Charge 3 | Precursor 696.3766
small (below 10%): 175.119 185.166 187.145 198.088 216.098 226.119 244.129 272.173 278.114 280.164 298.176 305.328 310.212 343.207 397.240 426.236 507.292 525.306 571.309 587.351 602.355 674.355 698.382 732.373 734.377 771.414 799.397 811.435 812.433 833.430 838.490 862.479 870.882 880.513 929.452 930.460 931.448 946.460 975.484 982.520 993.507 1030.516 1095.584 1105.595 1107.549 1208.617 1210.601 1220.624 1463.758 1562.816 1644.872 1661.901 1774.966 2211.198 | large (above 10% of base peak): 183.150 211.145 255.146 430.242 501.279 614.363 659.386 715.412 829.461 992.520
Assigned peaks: y1 = 175.12, y2 = 272.17, y3 = 343.21, y4 = 430.24, y5 = 501.28, y6 = 614.36, y7 = 715.41, y8 = 829.46, y9 = 992.52, y10 = 1105.60, y11 = 1220.62, y13 = 1463.76, y13(2+) = 732.37, y14 = 1562.82, y15 = 1661.90, y16 = 1774.97, b3 = 216.10, b5 = 426.24, b6 = 525.31, b10 = 982.52, b11 = 1095.58, y2-17 = 255.15, y7-17 = 698.38, y8-18 = 811.44, y8-17 = 812.43, y9-17 = 975.48, y15-17 = 1644.87, b3-18 = 198.09, b6-18 = 507.29, int PL-28 = 183.15, int PL = 211.15, int DK = 244.13, int YN = 278.11, int SPL-18 = 280.16, int SPL = 298.18, int PLV = 310.21
Putative IDs:
- AGSPLVVDKDLYNTIASAPR (confidence 99%)
Chemical formula: C92H151N25O30
Precursor mass error: +1.0 ppm
Bonds covered: 16 of 19
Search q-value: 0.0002
Neutral mass: 2086.108 Da
Residues the ladder does not order: A1-S3, D8-K9

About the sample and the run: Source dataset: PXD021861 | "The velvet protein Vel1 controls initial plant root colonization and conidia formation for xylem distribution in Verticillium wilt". Material from Verticillium dahliae JR2 was analysed. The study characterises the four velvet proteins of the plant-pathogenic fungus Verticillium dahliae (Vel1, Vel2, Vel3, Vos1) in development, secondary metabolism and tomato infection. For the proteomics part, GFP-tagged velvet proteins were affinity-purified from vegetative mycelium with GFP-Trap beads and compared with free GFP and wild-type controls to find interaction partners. Conditions of this sample: strain: JR2; material: mycelium; medium: potato dextrose medium; time: 72 h growth; extract: GFP-Trap affinity pull-down. The sample was digested using trypsin. Measured on Q Exactive HF. Charge deconvolution was applied to those fragments whose charge was readable.